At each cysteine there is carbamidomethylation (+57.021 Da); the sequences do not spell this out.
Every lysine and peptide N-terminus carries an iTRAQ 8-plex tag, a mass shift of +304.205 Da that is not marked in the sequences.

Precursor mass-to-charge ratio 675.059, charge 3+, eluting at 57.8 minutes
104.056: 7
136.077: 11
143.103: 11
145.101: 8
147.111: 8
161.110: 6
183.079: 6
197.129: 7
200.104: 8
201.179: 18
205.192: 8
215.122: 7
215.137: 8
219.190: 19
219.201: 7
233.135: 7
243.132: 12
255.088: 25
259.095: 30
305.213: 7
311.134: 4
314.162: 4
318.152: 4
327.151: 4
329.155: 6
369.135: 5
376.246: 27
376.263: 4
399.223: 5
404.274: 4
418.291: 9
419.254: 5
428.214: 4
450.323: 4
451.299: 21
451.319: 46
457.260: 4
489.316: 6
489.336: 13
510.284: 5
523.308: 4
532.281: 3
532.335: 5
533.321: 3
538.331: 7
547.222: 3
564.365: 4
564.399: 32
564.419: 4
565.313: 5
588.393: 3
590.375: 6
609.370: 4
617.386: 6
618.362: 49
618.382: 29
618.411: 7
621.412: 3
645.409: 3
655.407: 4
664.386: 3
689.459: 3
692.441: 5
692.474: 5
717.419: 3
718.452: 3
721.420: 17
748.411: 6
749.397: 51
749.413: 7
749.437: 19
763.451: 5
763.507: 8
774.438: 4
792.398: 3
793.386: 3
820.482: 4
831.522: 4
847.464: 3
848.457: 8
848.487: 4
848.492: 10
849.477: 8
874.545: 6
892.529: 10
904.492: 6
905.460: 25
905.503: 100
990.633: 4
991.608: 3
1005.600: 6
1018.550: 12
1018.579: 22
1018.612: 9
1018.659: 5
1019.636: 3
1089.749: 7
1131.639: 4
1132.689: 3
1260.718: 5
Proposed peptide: ALEMVGLLEAQLK 99%
Modifications: only the fixed ones; Elemental formula: C77[13C]14H159N21[15N]2O25S; Explained intensity: 34%; Bond coverage: 12 of 12; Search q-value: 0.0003; Order not shown by the fragments: none
Assignments:
905.503,b6
451.319,y1
564.399,y2
618.382,b3
376.246,b1
1018.579,b7
721.420,a4
489.336,b2
892.529,y5
763.507,y4
305.213,intact tag
749.413,b4
874.545,y5-18
590.375,a3
692.474,y3
1260.718,b9
848.487,b5

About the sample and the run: Species sampled: Arachis hypogaea. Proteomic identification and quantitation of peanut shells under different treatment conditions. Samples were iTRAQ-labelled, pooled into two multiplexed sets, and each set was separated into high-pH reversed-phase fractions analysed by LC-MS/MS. The protease here was trypsin. Instrument | TripleTOF 5600.